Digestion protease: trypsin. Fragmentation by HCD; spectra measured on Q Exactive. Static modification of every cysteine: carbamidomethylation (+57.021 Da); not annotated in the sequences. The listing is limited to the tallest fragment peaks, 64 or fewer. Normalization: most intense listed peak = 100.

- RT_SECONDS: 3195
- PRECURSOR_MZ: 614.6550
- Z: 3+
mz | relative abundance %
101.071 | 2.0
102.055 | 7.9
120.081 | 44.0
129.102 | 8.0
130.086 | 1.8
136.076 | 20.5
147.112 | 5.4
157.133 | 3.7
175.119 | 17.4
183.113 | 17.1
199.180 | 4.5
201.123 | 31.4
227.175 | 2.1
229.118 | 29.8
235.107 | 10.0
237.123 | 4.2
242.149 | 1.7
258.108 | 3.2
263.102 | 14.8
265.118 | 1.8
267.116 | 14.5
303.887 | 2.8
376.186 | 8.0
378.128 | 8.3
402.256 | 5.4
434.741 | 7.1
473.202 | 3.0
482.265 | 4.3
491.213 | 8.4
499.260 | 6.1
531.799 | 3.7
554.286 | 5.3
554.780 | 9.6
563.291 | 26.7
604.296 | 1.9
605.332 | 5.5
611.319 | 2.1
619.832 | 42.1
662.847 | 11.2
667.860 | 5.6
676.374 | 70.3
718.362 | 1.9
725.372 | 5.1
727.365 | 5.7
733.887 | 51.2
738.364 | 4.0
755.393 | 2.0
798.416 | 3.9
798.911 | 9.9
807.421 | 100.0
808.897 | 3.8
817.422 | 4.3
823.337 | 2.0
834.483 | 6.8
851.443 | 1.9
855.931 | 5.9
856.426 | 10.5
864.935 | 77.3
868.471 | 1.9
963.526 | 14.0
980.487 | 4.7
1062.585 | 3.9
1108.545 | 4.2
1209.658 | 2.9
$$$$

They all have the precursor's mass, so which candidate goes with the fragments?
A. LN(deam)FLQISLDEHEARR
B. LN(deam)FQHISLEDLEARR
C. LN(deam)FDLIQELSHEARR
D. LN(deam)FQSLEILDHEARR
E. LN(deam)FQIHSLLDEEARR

C - LN(deam)FDLIQELSHEARR.

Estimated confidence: 0.99
Assigned peaks: 175.119 = y1; 402.256 = y3; 755.393 = y6; 868.471 = y7; 434.741 = y7(2+); 499.260 = y8(2+); 563.291 = y9(2+); 619.832 = y10(2+); 676.374 = y11(2+); 733.887 = y12(2+); 807.421 = y13(2+); 864.935 = y14(2+); 229.118 = b2; 376.186 = b3; 491.213 = b4; 604.296 = b5; 738.364 = y6-NH3; 851.443 = y7-NH3; 980.487 = y8-NH3; 1108.545 = y9-NH3; 554.286 = y9-H2O(2+); 554.780 = y9-NH3(2+); 611.319 = y10-NH3(2+); 667.860 = y11-NH3(2+); 725.372 = y12-NH3(2+); 798.416 = y13-H2O(2+); 798.911 = y13-NH3(2+); 855.931 = y14-H2O(2+); 856.426 = y14-NH3(2+); 473.202 = b4-H2O; 201.123 = a2; 199.180 = int LI-CO; 227.175 = int LI; 235.107 = int N(deam)F-CO; 242.149 = int IQ; 258.108 = int QE; 263.102 = int N(deam)F; 378.128 = int N(deam)FD; 101.071 = imm. Q; 102.055 = imm. E; 120.081 = imm. F